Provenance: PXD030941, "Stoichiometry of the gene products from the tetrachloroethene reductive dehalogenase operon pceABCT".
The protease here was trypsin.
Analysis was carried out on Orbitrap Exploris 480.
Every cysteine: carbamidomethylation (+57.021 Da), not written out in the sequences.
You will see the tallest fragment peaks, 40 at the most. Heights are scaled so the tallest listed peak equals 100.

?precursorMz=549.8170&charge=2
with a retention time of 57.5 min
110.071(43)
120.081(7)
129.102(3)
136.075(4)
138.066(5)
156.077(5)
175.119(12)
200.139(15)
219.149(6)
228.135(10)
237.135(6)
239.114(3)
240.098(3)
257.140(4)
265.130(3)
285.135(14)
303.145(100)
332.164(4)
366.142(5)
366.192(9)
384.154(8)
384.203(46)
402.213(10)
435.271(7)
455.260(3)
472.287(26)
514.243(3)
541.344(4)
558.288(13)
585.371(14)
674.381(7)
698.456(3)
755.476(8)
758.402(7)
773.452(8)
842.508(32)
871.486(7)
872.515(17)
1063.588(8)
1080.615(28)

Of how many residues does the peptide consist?
A total of 10 residues.

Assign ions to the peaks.
- y(1), 175.12
- y(4), 472.29
- y(5), 585.37
- y(6), 698.46
- y(7), 755.48
- y(8), 842.51
- y(4)-17, 455.26
- b(2)-18, 239.11
- b(2)-17, 240.10
- b(4)-17, 384.15

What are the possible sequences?
QQSGLLPSLR
P(correct): 99%
Competing matches: none

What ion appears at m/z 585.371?
m/z 585.371 corresponds to y(5), i.e. the last 5 residues (LPSLR), charge 1+.

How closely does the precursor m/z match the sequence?
Referenced to the computed m/z of 549.8169, the error is +0.1 ppm.